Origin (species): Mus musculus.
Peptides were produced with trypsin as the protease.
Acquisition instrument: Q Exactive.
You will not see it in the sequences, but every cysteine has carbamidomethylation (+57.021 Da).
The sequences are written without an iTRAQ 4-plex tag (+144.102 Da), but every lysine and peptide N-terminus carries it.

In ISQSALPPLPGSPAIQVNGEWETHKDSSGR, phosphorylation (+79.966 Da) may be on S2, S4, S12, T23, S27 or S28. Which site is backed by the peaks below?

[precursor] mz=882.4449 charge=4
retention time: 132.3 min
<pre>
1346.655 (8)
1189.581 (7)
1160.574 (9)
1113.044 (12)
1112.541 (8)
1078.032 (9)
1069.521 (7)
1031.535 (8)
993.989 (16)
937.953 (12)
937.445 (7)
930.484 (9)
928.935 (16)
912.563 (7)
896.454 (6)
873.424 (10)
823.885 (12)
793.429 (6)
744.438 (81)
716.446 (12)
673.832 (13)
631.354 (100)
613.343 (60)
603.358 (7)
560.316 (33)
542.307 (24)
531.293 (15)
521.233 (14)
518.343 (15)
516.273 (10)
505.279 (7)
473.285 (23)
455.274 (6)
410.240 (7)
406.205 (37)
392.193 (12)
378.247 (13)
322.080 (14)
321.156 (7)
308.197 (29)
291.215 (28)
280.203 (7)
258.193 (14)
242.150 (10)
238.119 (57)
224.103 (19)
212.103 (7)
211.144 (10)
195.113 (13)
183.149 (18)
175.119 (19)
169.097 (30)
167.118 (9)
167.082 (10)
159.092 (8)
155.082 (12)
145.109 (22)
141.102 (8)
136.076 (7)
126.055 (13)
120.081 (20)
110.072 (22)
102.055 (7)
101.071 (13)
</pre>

S12 is the site: ISQSALPPLPGS(+79.97)PAIQVNGEWETHKDSSGR. Checked against b4 at 560.316, b5 at 631.354 and b6 at 744.438: S12 fits, no fit for S4. b4 at 560.316, b5 at 631.354 and b6 at 744.438 can be matched with the modification on S12, but not with it on S2. When tested against y10++ at 673.832, y13++ at 823.885 and y16++ at 993.989, the placement at S12 holds and the placement at T23 does not.

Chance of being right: 0.99
Peak assignments: 631.35 b5; 744.44 b6; 613.34 b5-H2O; 406.21 y4; 560.32 b4; 169.10 internal PA; 308.20 internal LPP; 542.31 b4-H2O; 473.29 b3; 145.11 whole tag; 110.07 imm H; 175.12 y1; 183.15 internal LP-CO; 993.99 y16++; 928.94 y15-NH3++; 521.23 y5; 322.08 internal PGS(+79.97); 258.19 b1; 101.07 imm Q; 195.11 internal PP; 673.83 y10++; 1113.04 y19-H3PO4++ M+1; 937.95 y15++ M+1; 823.89 y13++; 716.45 a6; 155.08 internal PG; 873.42 y14++; 211.14 internal LP; 516.27 y8++; 242.15 internal IQ; 1078.03 y18++; 930.48 y7; 167.12 internal PP-CO; 1160.57 y9; 141.10 internal PA-CO; 159.09 imm W; 1346.66 y10; 1031.54 y8; 1112.54 y19-H3PO4++; 102.06 imm E; 1069.52 y18-NH3++; 937.45 y15++; 1189.58 y21-H3PO4++; 603.36 a5; 410.24 internal PAIQ; 793.43 y6; 455.27 b3-H2O